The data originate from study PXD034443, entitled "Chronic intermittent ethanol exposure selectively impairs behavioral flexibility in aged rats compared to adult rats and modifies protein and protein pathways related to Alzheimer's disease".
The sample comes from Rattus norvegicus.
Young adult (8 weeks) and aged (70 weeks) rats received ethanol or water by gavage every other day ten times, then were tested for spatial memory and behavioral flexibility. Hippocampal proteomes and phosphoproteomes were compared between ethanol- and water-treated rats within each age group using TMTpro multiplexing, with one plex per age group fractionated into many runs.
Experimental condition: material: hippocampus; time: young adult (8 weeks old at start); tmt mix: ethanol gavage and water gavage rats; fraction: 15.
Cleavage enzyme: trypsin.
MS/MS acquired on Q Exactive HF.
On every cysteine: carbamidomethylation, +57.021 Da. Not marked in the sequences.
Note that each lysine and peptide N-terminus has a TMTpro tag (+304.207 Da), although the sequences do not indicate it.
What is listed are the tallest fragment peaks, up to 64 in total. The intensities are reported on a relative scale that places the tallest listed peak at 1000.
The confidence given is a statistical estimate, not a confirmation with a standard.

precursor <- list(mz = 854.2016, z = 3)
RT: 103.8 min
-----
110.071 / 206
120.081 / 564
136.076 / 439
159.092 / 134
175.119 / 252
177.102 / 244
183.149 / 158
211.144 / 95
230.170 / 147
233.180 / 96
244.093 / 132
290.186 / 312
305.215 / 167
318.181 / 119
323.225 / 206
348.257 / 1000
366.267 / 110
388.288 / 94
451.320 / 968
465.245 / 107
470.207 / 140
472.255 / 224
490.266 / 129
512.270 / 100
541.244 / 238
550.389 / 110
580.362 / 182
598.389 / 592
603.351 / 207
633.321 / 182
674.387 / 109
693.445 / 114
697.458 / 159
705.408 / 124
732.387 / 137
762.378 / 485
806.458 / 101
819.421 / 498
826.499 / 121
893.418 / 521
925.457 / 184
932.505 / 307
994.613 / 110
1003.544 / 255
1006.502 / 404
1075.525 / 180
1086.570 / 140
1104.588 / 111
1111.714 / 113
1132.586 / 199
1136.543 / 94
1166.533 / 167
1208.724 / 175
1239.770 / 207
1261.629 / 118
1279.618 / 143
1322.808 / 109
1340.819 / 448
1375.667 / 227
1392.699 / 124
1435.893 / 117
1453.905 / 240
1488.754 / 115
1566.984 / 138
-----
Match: KNFIQTILTSLIEK
Confidence: 99%
Modified residues: only the fixed ones
Formula: C100[13C]21H205N21[15N]6O31
Stretches of unproven order: K1-I4, T9-L11
Ion assignments: [(451.32, "y1"), (120.08, "Imm-F"), (1340.82, "b6"), (1453.91, "b7"), (1239.77, "b5"), (580.36, "y2"), (305.22, "tag ion"), (1566.98, "b8"), (490.27, "internal-FIQT"), (1435.89, "b7-H2O"), (693.45, "y3"), (1111.71, "b4"), (994.61, "y6"), (1322.81, "b6-H2O")]